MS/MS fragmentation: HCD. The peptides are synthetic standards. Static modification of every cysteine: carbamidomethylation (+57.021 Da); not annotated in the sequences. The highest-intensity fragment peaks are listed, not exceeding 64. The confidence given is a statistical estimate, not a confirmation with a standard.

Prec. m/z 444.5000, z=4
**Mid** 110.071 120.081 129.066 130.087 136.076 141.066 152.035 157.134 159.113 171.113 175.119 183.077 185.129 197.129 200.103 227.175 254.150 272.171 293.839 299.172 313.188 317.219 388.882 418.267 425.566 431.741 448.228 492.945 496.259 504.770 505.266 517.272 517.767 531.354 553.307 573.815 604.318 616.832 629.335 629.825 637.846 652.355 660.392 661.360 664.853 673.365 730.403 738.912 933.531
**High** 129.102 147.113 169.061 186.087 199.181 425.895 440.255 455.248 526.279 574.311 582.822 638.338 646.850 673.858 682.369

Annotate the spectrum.
imm H 110.071, LA-CO internal 157.134, b2-NH3 169.061, LG internal 171.113, y1 175.119, LA internal 185.129, b2 186.087, LL-CO internal 199.181, AQ internal 200.103, LL internal 227.175, y2 272.171, y7 3+ 293.839, b3 299.172, LAQ internal 313.188, y10 3+ 388.882, y7-NH3 2+ 431.741, y7 2+ 440.255, y12 3+ 455.248, y13 3+ 492.945, y9-H2O 2+ 517.272, y9-NH3 2+ 517.767, y9 2+ 526.279, y10-H2O 2+ 573.815, y10-NH3 2+ 574.311, y10 2+ 582.822, y11-H2O 2+ 637.846, y11-NH3 2+ 638.338, y11 2+ 646.850, y12-H2O 2+ 673.365, y12-NH3 2+ 673.858, y12 2+ 682.369, y13-NH3 2+ 730.403, y13 2+ 738.912

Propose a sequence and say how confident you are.
GQLLAQLGDSARHRPR (99%)

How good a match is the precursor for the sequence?
m/z (calc) = 444.5000; error = -0.1 ppm.

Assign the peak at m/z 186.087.
Ion b2 is the peak at m/z 186.087: the first 2 residues (GQ), charge 1+.

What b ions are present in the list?
b2 and b3.

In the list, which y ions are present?
y1, y2, y7, y9, y10, y11, y12 and y13.